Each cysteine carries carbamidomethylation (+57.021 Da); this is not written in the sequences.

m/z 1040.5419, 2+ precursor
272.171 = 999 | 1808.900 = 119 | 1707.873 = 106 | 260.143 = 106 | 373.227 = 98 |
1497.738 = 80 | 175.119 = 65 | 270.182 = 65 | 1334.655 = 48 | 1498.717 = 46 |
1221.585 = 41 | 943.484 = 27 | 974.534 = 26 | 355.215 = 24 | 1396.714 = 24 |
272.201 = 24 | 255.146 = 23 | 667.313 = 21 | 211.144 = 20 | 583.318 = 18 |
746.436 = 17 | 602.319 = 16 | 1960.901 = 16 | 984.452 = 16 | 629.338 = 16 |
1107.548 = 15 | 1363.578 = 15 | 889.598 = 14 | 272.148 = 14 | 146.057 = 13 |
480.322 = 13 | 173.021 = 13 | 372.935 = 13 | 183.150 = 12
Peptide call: MKLPIYLDYSATTPVDPR
Reliability: secure
Also possible: none close
PTMs: none; Calculated mass: 2079.0711 Da; Intensity explained: 82%; Bonds covered: 10 of 17; Source protein: Cysteine desulfurase IscS (iscS, P0A6B9); Taxon: Escherichia coli; Neutral mass: 2079.069 Da
Ion assignments: 272.171 -> y2 | 1808.900 -> b16 | 1707.873 -> y15 | 260.143 -> b2 | 373.227 -> b3 | 175.119 -> y1 | 1334.655 -> y12 | 1221.585 -> y11 | 943.484 -> y9 | 974.534 -> b8 | 355.215 -> b3-18 | 1396.714 -> b12 | 255.146 -> y2-17 | 211.144 -> int. LP | 583.318 -> y5 | 746.436 -> b6 | 602.319 -> int. PIYLD | 183.150 -> int. LP-28

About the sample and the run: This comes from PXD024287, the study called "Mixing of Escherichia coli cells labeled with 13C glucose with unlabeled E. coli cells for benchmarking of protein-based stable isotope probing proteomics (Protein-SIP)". The material is from Escherichia coli. Sample details: strain: K-12; material: cell pellet; medium: M9 minimal medium with glucose. The digesting enzyme was trypsin. MS instrument: Q Exactive Plus | fragmentation: HCD.